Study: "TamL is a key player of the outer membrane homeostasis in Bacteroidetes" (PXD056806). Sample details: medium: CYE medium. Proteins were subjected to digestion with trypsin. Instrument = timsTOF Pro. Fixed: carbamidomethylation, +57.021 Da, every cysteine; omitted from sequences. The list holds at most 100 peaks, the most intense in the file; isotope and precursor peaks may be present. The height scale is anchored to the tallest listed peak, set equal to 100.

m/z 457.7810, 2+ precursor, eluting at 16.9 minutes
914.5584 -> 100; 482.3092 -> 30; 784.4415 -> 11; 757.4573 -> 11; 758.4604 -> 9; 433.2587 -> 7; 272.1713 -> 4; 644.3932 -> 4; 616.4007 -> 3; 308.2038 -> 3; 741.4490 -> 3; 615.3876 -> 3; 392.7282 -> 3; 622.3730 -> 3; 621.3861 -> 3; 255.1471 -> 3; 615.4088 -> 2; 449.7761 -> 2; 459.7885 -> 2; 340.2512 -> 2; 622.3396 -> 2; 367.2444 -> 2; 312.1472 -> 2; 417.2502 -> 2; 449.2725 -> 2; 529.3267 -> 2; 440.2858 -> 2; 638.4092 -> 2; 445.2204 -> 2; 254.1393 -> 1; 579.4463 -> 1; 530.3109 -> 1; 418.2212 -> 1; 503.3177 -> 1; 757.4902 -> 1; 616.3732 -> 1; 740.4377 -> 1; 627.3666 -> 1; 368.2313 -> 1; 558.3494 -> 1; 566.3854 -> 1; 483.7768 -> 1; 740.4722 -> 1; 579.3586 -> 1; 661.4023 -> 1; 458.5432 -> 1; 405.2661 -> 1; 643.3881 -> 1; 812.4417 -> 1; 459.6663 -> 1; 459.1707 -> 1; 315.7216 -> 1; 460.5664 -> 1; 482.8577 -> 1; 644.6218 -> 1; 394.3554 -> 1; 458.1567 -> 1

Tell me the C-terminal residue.
R (arginine).

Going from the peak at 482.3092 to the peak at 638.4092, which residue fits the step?
A gap of 156.1000 fits arginine (R), residue mass 156.1011.

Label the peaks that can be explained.
* 272.17 = y2
* 482.31 = y4
* 638.41 = y5
* 433.26 = b3
* 530.31 = b4
* 643.39 = b5
* 740.44 = b6
* 255.15 = y2-NH3
* 367.24 = y3-H2O
* 368.23 = y3-NH3
* 621.39 = y5-NH3
* 784.44 = y6-NH3
* 392.73 = y6-NH3^2
* 405.27 = a3
* 449.27 = precursor-NH3^2
* 914.56 = precursor

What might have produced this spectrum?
{"IYRPIPR": "98%"}